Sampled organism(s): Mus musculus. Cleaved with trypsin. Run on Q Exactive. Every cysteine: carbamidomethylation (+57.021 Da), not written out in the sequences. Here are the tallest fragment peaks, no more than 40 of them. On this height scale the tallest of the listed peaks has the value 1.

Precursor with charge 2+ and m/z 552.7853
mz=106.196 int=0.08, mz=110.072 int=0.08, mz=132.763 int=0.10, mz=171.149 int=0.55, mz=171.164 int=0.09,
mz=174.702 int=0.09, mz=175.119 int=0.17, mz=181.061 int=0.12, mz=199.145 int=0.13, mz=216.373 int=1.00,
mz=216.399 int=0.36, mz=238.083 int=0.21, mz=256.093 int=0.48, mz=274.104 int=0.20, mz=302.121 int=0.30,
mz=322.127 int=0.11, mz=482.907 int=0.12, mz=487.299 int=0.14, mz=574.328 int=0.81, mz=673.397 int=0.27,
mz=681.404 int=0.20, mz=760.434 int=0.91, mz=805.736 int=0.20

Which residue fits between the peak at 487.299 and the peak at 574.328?
Spacing 87.029 -> serine (S), residue mass 87.032.

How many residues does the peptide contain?
A total of 11 residues.

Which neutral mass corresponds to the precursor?
1103.556 Da, which is the difference m/z − 1.00728 multiplied by 2.

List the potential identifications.
(+42.01)-SSGASVSALQR [near certain]

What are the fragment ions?
y7 = 760.434; y5 = 574.328; b3-H2O = 256.093; y6 = 673.397; b3 = 274.104; y1 = 175.119; y4 = 487.299